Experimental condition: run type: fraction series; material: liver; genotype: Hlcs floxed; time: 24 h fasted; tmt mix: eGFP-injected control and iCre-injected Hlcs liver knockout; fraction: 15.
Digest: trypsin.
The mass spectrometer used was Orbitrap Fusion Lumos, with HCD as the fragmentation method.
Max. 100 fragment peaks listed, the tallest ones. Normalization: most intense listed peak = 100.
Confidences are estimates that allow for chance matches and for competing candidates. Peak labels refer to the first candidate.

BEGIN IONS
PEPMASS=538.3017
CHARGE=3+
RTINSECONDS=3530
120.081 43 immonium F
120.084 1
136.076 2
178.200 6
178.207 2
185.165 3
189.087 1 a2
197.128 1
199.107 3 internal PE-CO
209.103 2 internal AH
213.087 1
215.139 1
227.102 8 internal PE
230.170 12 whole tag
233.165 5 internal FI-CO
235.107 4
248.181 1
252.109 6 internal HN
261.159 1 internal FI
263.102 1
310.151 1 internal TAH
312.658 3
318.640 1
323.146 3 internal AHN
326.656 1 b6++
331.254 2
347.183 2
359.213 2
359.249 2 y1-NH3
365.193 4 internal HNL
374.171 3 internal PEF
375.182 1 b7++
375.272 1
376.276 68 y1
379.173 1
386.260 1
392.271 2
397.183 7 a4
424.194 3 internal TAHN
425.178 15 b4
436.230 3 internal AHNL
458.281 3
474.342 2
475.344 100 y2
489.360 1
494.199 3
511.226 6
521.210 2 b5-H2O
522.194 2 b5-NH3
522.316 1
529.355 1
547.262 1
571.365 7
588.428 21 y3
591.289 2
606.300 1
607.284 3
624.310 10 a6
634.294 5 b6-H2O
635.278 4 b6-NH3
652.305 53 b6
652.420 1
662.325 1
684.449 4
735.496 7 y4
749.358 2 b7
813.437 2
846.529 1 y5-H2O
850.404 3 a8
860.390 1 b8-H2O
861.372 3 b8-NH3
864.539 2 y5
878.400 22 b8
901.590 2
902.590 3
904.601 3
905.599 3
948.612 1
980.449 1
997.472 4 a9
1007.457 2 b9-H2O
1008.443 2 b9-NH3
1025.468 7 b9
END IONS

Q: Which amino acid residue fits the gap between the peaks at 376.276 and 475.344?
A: The separation is 99.068, consistent with valine (V) at residue mass 99.068.

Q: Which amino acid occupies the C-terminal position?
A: K, lysine.

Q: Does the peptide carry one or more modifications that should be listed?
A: Yes, this peptide has a TMT 6/10/11-plex tag on K12.

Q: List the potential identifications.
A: DTAHNLPEFIVK(tmt)
Estimated confidence: 99%

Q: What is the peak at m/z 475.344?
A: The annotation at m/z 475.344 is y2, which stands for the last 2 residues (VK), charge 1+.

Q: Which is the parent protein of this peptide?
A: Plexin-B2 (Plxnb2, B2RXS4), residues 1169 to 1180 (shared; other genes: 1).

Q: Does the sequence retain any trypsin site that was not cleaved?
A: No site was missed.

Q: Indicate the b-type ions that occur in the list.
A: b4, b6, b7, b8 and b9.